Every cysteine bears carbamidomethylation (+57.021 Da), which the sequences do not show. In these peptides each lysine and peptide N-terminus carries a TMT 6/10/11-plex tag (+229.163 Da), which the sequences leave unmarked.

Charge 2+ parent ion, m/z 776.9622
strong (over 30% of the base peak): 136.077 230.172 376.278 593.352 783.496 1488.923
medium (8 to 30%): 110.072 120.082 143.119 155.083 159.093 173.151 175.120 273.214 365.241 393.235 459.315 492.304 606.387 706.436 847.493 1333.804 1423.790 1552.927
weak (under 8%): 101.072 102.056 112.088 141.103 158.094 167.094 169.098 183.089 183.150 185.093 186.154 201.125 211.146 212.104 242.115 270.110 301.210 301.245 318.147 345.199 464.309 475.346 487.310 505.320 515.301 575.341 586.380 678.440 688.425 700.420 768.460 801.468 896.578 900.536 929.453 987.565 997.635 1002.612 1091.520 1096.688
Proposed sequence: YVTLPNIM[Oxidation]K
ID confidence: 98%
Theoretical neutral mass: 1551.9100 Da
Protein match: Electron transfer flavoprotein subunit beta (fixA, Q0KDG0)
Protein's organism: Cupriavidus necator
Neutral mass: 1551.910 Da
Order taken from the database: P5-M8
Fragment ions: 376.278 (y1 +K); 847.493 (y5); 393.235 (b1 +Y); 492.304 (b2 +V); 593.352 (b3 +T); 706.436 (b4 +L); 459.315 (y2-CH4SO); 783.496 (y5-CH4SO); 896.578 (y6-CH4SO); 997.635 (y7-CH4SO); 575.341 (b3-H2O); 688.425 (b4-H2O); 365.241 (a1); 464.309 (a2); 678.440 (a4); 1552.927 (prec); 136.077 (immonium Y); 230.172 (whole tag)

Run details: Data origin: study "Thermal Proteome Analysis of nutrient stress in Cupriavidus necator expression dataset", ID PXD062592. The sample was obtained from Cupriavidus necator H16. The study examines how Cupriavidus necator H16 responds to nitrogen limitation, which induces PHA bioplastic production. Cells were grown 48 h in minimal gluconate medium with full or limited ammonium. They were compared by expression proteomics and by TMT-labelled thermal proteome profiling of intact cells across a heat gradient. Experimental condition: strain: H16; material: cells. Digestion was done with trypsin. For these measurements the instrument was Q Exactive. Fragment peaks have been charge-reduced to 1+ wherever their charge could be determined.